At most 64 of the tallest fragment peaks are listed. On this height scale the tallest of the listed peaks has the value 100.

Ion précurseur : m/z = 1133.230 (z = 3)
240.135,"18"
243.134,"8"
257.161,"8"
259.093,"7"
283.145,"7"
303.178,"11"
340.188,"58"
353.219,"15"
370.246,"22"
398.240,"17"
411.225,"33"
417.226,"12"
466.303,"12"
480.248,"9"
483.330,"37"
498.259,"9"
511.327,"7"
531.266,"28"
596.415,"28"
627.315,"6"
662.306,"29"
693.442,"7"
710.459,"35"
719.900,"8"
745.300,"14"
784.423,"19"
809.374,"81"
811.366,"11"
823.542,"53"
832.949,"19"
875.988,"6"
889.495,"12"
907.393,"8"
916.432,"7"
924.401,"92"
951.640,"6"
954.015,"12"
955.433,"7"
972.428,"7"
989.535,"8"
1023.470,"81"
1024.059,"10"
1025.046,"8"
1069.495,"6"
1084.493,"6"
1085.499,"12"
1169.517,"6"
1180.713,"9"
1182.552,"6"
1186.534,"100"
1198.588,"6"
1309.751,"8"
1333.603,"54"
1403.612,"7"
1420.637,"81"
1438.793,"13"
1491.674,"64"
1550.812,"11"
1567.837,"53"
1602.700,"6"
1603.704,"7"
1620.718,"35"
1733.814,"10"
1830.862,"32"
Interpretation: [Carbamidomethyl]-IAKLLNIKNDEEEPLEASFYVDFMNNQR
Posterior probability: 0.50
Other possibilities: IAK[Carbamidomethyl]LLNIKNDEEEPLEASFYVDFMNNQR (0.25)
The doubt is over which residue is modified.
Precursor neutral mass: 3396.668 Da
Interpreted peaks, assuming the first: 243.134 internal-LE; 259.093 internal-EE; 303.178 y2; 340.188 internal-EPL; 353.219 b3-NH3; 370.246 b3; 411.225 internal-PLEA; 417.226 y3; 466.303 b4-NH3; 483.330 b4; 498.259 internal-PLEAS; 531.266 y4; 596.415 b5; 662.306 y5; 710.459 b6; 719.900 b12 2+; 784.423 b13 2+; 809.374 y6; 823.542 b7; 832.949 b14 2+; 889.495 b15 2+; 924.401 y7; 951.640 b8; 954.015 b16 2+; 989.535 b17 2+; 1023.470 y8; 1169.517 y9-NH3; 1180.713 b10; 1186.534 y9; 1309.751 b11; 1333.603 y10; 1403.612 y11-NH3; 1420.637 y11; 1438.793 b12; 1491.674 y12; 1550.812 b13-NH3; 1567.837 b13; 1602.700 y13-H2O; 1603.704 y13-NH3; 1620.718 y13; 1733.814 y14; 1830.862 y15

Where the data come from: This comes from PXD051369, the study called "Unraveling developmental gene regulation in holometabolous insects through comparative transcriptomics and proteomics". Organism(s): Bombyx mori. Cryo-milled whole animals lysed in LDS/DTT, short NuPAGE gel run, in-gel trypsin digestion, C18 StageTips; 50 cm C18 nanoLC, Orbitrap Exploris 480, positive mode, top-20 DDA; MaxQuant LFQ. Sample details: material: whole animal; time: egg, freshly laid (white); stage: egg. The peptides come from proteins digested with trypsin. Data were collected with HCD fragmentation on Orbitrap Exploris 480.